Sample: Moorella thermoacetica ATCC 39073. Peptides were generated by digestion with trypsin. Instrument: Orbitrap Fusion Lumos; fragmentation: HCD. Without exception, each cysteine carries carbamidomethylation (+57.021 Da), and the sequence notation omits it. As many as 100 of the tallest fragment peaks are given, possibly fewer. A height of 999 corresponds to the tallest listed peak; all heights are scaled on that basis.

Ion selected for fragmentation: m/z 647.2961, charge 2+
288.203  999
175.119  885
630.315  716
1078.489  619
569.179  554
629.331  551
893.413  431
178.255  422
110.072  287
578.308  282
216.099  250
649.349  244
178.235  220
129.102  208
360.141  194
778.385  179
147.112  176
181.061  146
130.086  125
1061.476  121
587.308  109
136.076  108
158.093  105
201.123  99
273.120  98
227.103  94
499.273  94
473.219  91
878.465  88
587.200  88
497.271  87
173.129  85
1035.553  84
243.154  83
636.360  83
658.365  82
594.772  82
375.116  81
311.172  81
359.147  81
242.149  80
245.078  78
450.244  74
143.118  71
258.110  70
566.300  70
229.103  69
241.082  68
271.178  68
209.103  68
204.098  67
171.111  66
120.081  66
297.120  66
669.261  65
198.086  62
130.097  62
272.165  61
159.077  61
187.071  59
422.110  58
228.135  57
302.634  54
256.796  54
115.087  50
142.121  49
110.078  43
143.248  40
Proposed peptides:
#1 SQGQDEAGAFQR [99%]
Modifications: none
Molecular formula: C52H80N18O21
Theoretical neutral mass: 1292.5745 Da
Matched intensity: 32%
Bonds covered: 8 of 11
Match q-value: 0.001
Neutral mass: 1292.578 Da
Termini: one end was not made by the enzyme
Stretches of unproven order: S1-Q2, G8-A9, F10-Q11
Peak annotations:
* 120.081 = imm(F)
* 158.093 = y1-17
* 175.119 = y1
* 198.086 = b2-18
* 216.099 = b2
* 258.110 = int. EAG
* 273.120 = b3
* 450.244 = y3
* 578.308 = y5
* 594.772 = y11-18^2
* 649.349 = y6
* 778.385 = y7
* 893.413 = y8
* 1061.476 = y10-17
* 1078.489 = y10